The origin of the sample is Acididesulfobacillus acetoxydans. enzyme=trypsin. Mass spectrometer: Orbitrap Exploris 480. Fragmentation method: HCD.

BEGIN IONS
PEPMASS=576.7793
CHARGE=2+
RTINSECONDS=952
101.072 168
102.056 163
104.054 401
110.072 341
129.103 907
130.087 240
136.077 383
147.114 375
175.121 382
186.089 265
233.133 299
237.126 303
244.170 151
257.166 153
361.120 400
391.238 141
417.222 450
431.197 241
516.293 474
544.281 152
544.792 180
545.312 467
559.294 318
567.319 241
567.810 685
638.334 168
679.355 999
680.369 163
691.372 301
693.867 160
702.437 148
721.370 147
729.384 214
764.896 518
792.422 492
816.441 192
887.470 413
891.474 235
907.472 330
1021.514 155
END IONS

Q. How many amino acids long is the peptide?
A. 10 residues in total.

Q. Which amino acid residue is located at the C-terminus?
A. Arginine [R].

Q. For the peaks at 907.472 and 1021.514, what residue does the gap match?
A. The gap equals 114.042 and corresponds to asparagine (N), which has a residue mass of 114.043.

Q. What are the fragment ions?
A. y6 at 679.355, y5 at 516.293, y4 at 417.222, M immonium at 104.054, b3 at 361.120, Y immonium at 136.077, y1 at 175.121, y8 at 907.472, y9 at 1021.514

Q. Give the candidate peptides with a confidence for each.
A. MNDLYVANGR
Probability: 99%

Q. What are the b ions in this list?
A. b3.